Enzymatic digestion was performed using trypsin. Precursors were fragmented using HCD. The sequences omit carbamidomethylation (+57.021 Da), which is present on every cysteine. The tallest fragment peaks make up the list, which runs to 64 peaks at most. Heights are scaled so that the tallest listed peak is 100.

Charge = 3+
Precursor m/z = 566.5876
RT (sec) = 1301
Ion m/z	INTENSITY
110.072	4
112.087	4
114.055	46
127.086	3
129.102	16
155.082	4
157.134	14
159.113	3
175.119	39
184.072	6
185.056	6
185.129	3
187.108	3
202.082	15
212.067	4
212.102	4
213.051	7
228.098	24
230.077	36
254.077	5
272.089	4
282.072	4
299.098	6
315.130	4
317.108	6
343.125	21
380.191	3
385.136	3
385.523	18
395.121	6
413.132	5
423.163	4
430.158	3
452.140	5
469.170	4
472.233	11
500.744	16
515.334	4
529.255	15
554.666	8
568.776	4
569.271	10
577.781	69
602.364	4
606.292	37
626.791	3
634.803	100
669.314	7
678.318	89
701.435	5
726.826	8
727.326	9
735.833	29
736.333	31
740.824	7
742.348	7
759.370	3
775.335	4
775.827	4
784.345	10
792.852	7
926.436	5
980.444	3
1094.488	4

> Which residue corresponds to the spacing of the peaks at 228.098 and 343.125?
The spacing of 115.027 matches aspartate (D), whose residue mass is 115.027.

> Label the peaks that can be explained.
634.803 [y13++] | 678.318 [y14++] | 577.781 [y11++] | 114.055 [b1+] | 175.119 [y1+] | 606.292 [y12++] | 230.077 [internal ND] | 736.333 [y15++ iso1] | 735.833 [y15++] | 228.098 [b2+] | 343.125 [b3+] | 500.744 [y9++] | 202.082 [internal SGG] | 529.255 [y10++] | 472.233 [y8++] | 784.345 [y16-NH3++] | 569.271 [y11-NH3++] | 727.326 [y15-NH3++] | 726.826 [y15-H2O++] | 792.852 [y16++] | 669.314 [y14-H2O++] | 742.348 [y6-NH3+] | 299.098 [internal NDS-H2O] | 317.108 [internal NDS] | 184.072 [internal SGG-H2O] | 926.436 [y8-NH3+] | 413.132 [b4-NH3+] | 112.087 [R-NH3 immonium] | 315.130 [a3+] | 469.170 [b5-H2O+] | 155.082 [internal GP] | 568.776 [y11-H2O++] | 212.102 [internal GGP] | 759.370 [y6+] | 127.086 [internal GP-CO] | 430.158 [b4+] | 380.191 [y6++]

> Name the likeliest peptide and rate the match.
1) (ac)-ANDSGGPGGPSPSERDR: very strong

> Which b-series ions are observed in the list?
b1, b2, b3 and b4.

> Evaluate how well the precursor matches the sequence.
Calculated m/z: 566.5873; error: +0.5 ppm.

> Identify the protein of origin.
Egl nine homolog 1 (EGLN1, Q9GZT9), residues 2 to 18.